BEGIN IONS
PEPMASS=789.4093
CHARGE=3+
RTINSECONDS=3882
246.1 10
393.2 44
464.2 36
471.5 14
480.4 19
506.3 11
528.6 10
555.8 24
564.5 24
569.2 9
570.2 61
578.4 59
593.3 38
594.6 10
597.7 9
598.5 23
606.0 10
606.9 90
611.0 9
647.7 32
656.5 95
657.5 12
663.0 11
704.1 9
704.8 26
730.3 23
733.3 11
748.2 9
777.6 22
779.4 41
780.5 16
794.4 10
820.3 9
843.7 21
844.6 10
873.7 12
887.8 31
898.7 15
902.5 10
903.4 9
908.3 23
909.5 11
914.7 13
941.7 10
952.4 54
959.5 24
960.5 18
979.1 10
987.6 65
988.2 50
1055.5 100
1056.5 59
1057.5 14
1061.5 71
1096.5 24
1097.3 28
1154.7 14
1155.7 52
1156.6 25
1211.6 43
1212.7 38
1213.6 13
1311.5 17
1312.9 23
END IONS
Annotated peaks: y2 +AR = 246.1, y3 +F = 393.2, y4 +A = 464.2, y5 +E = 593.3, y6 +W = 779.4, y7 +E = 908.3, y8 +F = 1055.5, y9 +V = 1154.7, y10 +G = 1211.6, y12++ +PV = 704.8, y13++ +G = 733.3, b5 = 902.5, b6 +G = 959.5, b8 +PV = 1155.7, b10++ +GV = 656.5, b12++ +FE = 794.4, b13++ +W = 887.8, b14++ +E = 952.4, b15++ +A = 987.6, b16++ +F = 1061.5, b17++ +A = 1096.5, y6 isotope = 780.5, y7 isotope = 909.5, b6 isotope = 960.5, b8 isotope = 1156.6
Ranking:
1. [TMT6plex]-QIVW[Dioxidation]NGPVGVFEWEAFAR, 85%
Modified residues: a TMT 6/10/11-plex tag on the N-terminus and dioxidation on W4; Calculated mass: 2365.2058 Da; Explained intensity: 51%; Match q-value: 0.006; From protein: Phosphoglycerate kinase 1 (PGK1, P00558); Position in protein: 333-350; Observed mass: 2365.206 Da

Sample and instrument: In terms of species, the sample is from Homo sapiens. The sample: material: cell line lysate. Proteolytic enzyme: trypsin. The fragmentation method was CID, and the measurements were made on Orbitrap Fusion. Fragment m/z values are accurate only to about 0.5.